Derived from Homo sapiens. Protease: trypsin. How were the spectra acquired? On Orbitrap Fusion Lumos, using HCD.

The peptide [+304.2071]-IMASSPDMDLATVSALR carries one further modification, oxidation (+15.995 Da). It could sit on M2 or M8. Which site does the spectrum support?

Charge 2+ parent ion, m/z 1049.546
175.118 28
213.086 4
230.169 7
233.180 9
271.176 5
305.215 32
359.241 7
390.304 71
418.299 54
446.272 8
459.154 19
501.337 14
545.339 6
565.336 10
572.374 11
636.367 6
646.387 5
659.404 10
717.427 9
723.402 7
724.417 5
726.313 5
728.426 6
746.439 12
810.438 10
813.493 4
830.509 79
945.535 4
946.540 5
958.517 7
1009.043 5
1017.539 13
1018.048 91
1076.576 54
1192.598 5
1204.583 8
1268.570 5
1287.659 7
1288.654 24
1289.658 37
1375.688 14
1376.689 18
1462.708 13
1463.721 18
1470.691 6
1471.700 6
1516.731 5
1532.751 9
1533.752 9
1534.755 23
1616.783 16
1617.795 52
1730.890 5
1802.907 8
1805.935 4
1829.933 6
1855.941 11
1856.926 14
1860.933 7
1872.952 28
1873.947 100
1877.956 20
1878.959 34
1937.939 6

Answer: M2 ([+304.2071]-IM[+15.9949]ASSPDMDLATVSALR). With the modification on M2 there is a fit to y10 at 1076.576, y12 at 1288.654 and y13 at 1375.688; with it on M8 there is not.

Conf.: very high
Annotation: y1 = 175.118; y2-NH3 = 271.176; intact tag = 305.215; y3 = 359.241; a1 = 390.304; b1 = 418.299; y4 = 446.272; internal PDMD = 459.154; b2-CH4SO = 501.337; y5 = 545.339; b2 = 565.336; b3-CH4SO = 572.374; b3 = 636.367; y6 = 646.387; b4-CH4SO = 659.404; y7 = 717.427; b4 = 723.402; b5-CH4SO = 746.439; b5 = 810.438; y8 = 830.509; y9 = 945.535; b7-CH4SO = 958.517; parent-CH4SO^2+ = 1017.539; y10 = 1076.576; b9-CH4SO = 1204.583; b9 = 1268.570; y12 = 1288.654; y12 M+1 = 1289.658; y13 = 1375.688; y13 M+1 = 1376.689; y14 = 1462.708; y14 M+1 = 1463.721; y15-NH3 = 1516.731; y15 = 1533.752; y16-CH4SO = 1616.783